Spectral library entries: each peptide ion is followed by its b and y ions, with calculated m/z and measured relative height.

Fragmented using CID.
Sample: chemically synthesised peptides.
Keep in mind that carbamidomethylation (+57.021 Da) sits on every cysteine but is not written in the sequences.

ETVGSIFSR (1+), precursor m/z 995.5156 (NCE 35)
330.166=2 <b_3>,387.187=2 <b_4>,409.219=4 <y_3>,474.219=3 <b_5>,522.303=4 <y_4>,587.304=3 <b_6>,
609.336=6 <y_5>,666.357=7 <y_6>,734.372=3 <b_7>,765.425=10 <y_7>,821.404=1 <b_8>,866.473=100 <y_8>

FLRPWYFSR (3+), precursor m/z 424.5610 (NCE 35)
175.119=3 <y_1>,205.113=5 <y_3++>,209.134=1 <b_3++>,257.660=1 <b_4++>,261.160=7 <b_2>,262.151=12 <y_2>,
286.645=7 <y_4++>,350.700=9 <b_5++>,379.685=3 <y_5++>,409.219=45 <y_3>,417.261=4 <b_3>,432.232=5 <b_6++>,
506.262=100 <y_7++>,514.314=1 <b_4>,549.282=2 <b_8++>,562.804=39 <y_8++>,572.283=11 <y_4>,700.393=11 <b_5>,
758.362=1 <y_5>,855.415=1 <y_6>,863.456=3 <b_6>

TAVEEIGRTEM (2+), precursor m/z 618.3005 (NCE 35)
272.160=8 <b_3>,279.101=6 <y_2>,297.139=1 <y_5++>,380.149=14 <y_3>,401.203=7 <b_4>,418.203=1 <y_7++>,
428.730=14 <b_8++>,479.254=8 <b_9++>,482.724=2 <y_8++>,530.246=38 <b_5>,532.258=24 <y_9++>,536.250=20 <y_4>,
543.775=100 <b_10++>,567.777=3 <y_10++>,593.271=62 <y_5>,643.330=25 <b_6>,700.351=8 <b_7>,706.355=23 <y_6>,
835.398=20 <y_7>,856.452=44 <b_8>,957.500=22 <b_9>,964.440=23 <y_8>,1063.509=10 <y_9>,1086.543=29 <b_10>

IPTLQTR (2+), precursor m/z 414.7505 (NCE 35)
175.119=1 <y_1>,211.144=7 <b_2>,259.158=1 <y_4++>,276.167=1 <y_2>,309.682=2 <y_5++>,312.192=2 <b_3>,
358.208=100 <y_6++>,404.225=6 <y_3>,425.276=1 <b_4>,517.309=5 <y_4>,553.334=1 <b_5>,618.357=20 <y_5>,
654.382=1 <b_6>,715.410=11 <y_6>

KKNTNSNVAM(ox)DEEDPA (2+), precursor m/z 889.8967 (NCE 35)
257.197=1 <b_2>,302.135=1 <y_3>,371.240=1 <b_3>,431.177=1 <y_4>,443.741=1 <b_8++>,472.288=1 <b_4>,
479.259=1 <b_9++>,552.777=1 <b_10++>,560.220=1 <y_5>,586.331=1 <b_5>,610.290=2 <b_11++>,673.363=1 <b_6>,
674.812=1 <b_12++>,675.247=2 <y_6>,739.333=6 <b_13++>,787.406=7 <b_7>,796.846=100 <b_14++>,822.282=2 <y_7>,
825.849=1 <y_15++>,845.373=3 <b_15++>,893.319=1 <y_8>,957.511=4 <b_9>,992.388=1 <y_9>,1104.547=3 <b_10>,
1106.431=1 <y_10>,1193.463=1 <y_11>,1219.574=5 <b_11>,1307.506=1 <y_12>,1348.616=1 <b_12>,1408.553=1 <y_13>,
1477.659=2 <b_13>,1522.596=1 <y_14>,1592.686=9 <b_14>,1650.691=1 <y_15>